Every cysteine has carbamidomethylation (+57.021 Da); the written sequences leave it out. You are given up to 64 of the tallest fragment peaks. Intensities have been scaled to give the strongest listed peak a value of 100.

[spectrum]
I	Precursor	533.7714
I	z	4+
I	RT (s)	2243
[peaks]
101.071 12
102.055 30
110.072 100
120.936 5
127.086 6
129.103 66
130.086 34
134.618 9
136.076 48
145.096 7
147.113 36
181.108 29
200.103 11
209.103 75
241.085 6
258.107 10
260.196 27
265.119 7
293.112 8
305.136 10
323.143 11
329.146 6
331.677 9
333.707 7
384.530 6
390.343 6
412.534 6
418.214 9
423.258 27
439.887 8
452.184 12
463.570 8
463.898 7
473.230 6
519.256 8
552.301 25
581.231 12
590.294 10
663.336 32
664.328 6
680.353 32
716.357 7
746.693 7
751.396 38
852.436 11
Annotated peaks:
101.071 immonium Q
102.055 immonium E
110.072 immonium H
129.103 y1-H2O
130.086 y1-NH3
136.076 immonium Y
147.113 y1
181.108 a2
200.103 AQ internal
209.103 b2
258.107 QE internal
260.196 y2
265.119 EY-CO internal
293.112 EY internal
305.136 b3-H2O
323.143 b3
329.146 AQE internal
331.677 y5-H2O^2
418.214 y7-NH3^2
423.258 y3
452.184 b4
519.256 b9^2
552.301 y4
581.231 b5
590.294 b11^2
663.336 y5-NH3
680.353 y5
751.396 y6
852.436 y7
Potential peptides:
#1 HANEEEKKAAATTAQEYLK, 0.99
Modified residues: none
Molecular formula: C91H146N26O33
Precursor mass error: +0.9 ppm
Intensity explained: 88%
Cleavages seen: 13 of 18
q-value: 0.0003
From protein: Villin-1 (VIL1, P09327)
Position in protein: 665-683
Protein's organism: Homo sapiens
Stretches of unproven order: H1-A2, E6-A9

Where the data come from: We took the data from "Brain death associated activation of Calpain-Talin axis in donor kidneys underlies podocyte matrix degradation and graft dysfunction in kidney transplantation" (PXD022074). Organism(s): Homo sapiens. Recorded for this sample: run type: fraction series; material: kidney cortex biopsy, pooled; fraction: gel slice 08. Proteins were cut into peptides with trypsin. Instrument | Q Exactive HF.